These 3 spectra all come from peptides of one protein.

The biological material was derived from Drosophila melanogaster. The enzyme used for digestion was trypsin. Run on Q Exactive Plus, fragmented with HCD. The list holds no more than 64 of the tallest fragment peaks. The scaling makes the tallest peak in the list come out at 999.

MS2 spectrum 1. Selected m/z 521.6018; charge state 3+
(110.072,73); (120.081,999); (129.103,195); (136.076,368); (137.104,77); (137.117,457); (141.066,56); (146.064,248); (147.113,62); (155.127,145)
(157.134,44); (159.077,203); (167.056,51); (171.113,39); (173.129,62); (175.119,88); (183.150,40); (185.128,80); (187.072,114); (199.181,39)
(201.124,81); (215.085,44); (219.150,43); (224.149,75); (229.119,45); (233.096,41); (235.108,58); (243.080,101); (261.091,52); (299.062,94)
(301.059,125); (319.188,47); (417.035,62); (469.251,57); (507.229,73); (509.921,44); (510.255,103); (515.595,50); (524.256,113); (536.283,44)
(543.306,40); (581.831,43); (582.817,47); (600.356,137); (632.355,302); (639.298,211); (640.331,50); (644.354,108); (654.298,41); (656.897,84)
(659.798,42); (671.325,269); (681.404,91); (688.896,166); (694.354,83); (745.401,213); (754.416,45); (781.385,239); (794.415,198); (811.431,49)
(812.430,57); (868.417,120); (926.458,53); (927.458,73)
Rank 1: K[+8.0142]GESNFFTTQM[+15.9949]IK[+8.0142] (99%)
Marked peaks:
(110.072,73) ?; (120.081,999) Imm-F; (129.103,195) ?; (136.076,368) ?; (137.104,77) ?; (137.117,457) y1-H2O; (141.066,56) ?; (146.064,248) ?; (147.113,62) ?; (155.127,145) y1
(157.134,44) ?; (159.077,203) ?; (167.056,51) ?; (171.113,39) ?; (173.129,62) ?; (175.119,88) ?; (183.150,40) ?; (185.128,80) ?; (187.072,114) ?; (199.181,39) ?
(201.124,81) ?; (215.085,44) ?; (219.150,43) ?; (224.149,75) ?; (229.119,45) ?; (233.096,41) ?; (235.108,58) ?; (243.080,101) ?; (261.091,52) ?; (299.062,94) ?
(301.059,125) ?; (319.188,47) ?; (417.035,62) ?; (469.251,57) ?; (507.229,73) b5-NH3; (509.921,44) ?; (510.255,103) ?; (515.595,50) p-H2O^3+; (524.256,113) b5; (536.283,44) ?
(543.306,40) y4; (581.831,43) ?; (582.817,47) ?; (600.356,137) ?; (632.355,302) ?; (639.298,211) ?; (640.331,50) ?; (644.354,108) y5; (654.298,41) b6-NH3; (656.897,84) ?
(659.798,42) ?; (671.325,269) b6; (681.404,91) y6-CH4SO; (688.896,166) ?; (694.354,83) ?; (745.401,213) y6; (754.416,45) ?; (781.385,239) ?; (794.415,198) ?; (811.431,49) ?
(812.430,57) ?; (868.417,120) ?; (926.458,53) ?; (927.458,73) ?

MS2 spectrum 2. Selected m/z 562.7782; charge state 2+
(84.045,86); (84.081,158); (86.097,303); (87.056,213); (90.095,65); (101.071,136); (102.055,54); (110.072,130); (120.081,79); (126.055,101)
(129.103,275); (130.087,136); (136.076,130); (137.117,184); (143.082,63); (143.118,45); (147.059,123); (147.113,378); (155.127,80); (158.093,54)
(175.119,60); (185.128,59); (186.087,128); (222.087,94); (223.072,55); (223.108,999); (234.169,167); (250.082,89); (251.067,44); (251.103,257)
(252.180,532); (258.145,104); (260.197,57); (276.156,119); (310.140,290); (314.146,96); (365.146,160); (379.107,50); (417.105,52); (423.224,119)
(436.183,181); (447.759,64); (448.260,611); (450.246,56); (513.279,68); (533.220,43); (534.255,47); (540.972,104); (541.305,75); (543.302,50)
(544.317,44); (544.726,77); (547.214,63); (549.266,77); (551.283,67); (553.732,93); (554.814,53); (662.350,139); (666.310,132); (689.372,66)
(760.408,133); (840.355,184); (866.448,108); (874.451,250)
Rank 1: SYNAQPPDPK[+8.0142] (99%)
Marked peaks:
(84.045,86) Imm-Q-NH3; (84.081,158) ?; (86.097,303) ?; (87.056,213) Imm-N; (90.095,65) ?; (101.071,136) Imm-Q; (102.055,54) ?; (110.072,130) ?; (120.081,79) ?; (126.055,101) ?
(129.103,275) ?; (130.087,136) ?; (136.076,130) Imm-Y; (137.117,184) y1-H2O; (143.082,63) ?; (143.118,45) ?; (147.059,123) ?; (147.113,378) ?; (155.127,80) y1; (158.093,54) ?
(175.119,60) ?; (185.128,59) ?; (186.087,128) ?; (222.087,94) ?; (223.072,55) ?; (223.108,999) a2; (234.169,167) y2-H2O; (250.082,89) ?; (251.067,44) ?; (251.103,257) b2
(252.180,532) y2; (258.145,104) ?; (260.197,57) ?; (276.156,119) ?; (310.140,290) internal PPD; (314.146,96) internal NAQ; (365.146,160) b3; (379.107,50) ?; (417.105,52) ?; (423.224,119) ?
(436.183,181) b4; (447.759,64) ?; (448.260,611) ?; (450.246,56) ?; (513.279,68) ?; (533.220,43) ?; (534.255,47) ?; (540.972,104) ?; (541.305,75) ?; (543.302,50) y5-H2O
(544.317,44) ?; (544.726,77) ?; (547.214,63) b5-NH3; (549.266,77) ?; (551.283,67) ?; (553.732,93) ?; (554.814,53) ?; (662.350,139) ?; (666.310,132) ?; (689.372,66) y6
(760.408,133) y7; (840.355,184) ?; (866.448,108) ?; (874.451,250) y8

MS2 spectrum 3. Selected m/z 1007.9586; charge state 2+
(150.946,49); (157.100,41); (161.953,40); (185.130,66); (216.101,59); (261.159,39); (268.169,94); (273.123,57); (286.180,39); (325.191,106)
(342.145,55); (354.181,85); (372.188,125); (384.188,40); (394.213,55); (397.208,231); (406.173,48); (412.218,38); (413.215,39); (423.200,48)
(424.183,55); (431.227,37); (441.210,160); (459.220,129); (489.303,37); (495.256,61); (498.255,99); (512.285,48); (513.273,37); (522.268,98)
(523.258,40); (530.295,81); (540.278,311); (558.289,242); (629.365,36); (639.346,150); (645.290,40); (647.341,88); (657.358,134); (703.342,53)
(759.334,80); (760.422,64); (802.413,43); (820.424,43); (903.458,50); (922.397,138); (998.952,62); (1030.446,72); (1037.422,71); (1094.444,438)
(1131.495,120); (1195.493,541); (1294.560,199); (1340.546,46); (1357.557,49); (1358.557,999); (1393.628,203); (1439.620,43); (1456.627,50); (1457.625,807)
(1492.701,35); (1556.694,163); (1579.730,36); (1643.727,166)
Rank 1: VGSQSVVYTGDYNM[+15.9949]TPDR[+10.0083] (99%)
Marked peaks:
(150.946,49) ?; (157.100,41) b2; (161.953,40) ?; (185.130,66) y1; (216.101,59) ?; (261.159,39) ?; (268.169,94) ?; (273.123,57) ?; (286.180,39) ?; (325.191,106) ?
(342.145,55) ?; (354.181,85) b4-H2O; (372.188,125) b4; (384.188,40) ?; (394.213,55) ?; (397.208,231) y3; (406.173,48) ?; (412.218,38) ?; (413.215,39) ?; (423.200,48) ?
(424.183,55) ?; (431.227,37) a5; (441.210,160) b5-H2O; (459.220,129) b5; (489.303,37) ?; (495.256,61) ?; (498.255,99) y4; (512.285,48) ?; (513.273,37) ?; (522.268,98) ?
(523.258,40) ?; (530.295,81) a6; (540.278,311) b6-H2O; (558.289,242) b6; (629.365,36) a7; (639.346,150) b7-H2O; (645.290,40) y5; (647.341,88) ?; (657.358,134) b7; (703.342,53) ?
(759.334,80) y6; (760.422,64) ?; (802.413,43) b8-H2O; (820.424,43) b8; (903.458,50) b9-H2O; (922.397,138) y7; (998.952,62) p-H2O^2+; (1030.446,72) y9-CH4SO; (1037.422,71) y8; (1094.444,438) y9
(1131.495,120) y10-CH4SO; (1195.493,541) y10; (1294.560,199) y11-CH4SO; (1340.546,46) y11-H2O; (1357.557,49) ?; (1358.557,999) y11; (1393.628,203) y12-CH4SO; (1439.620,43) y12-H2O; (1456.627,50) ?; (1457.625,807) y12
(1492.701,35) y13-CH4SO; (1556.694,163) y13; (1579.730,36) y14-CH4SO; (1643.727,166) y14

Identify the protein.
Integrator complex subunit 11 (IntS11, Q9VAH9).

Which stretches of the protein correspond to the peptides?
KGESNFFTTQMIK (115-127), VGSQSVVYTGDYNMTPDR (168-185), SYNAQPPDPK (467-476).

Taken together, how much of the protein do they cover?
The covered part amounts to 41 of 597 residues (7%).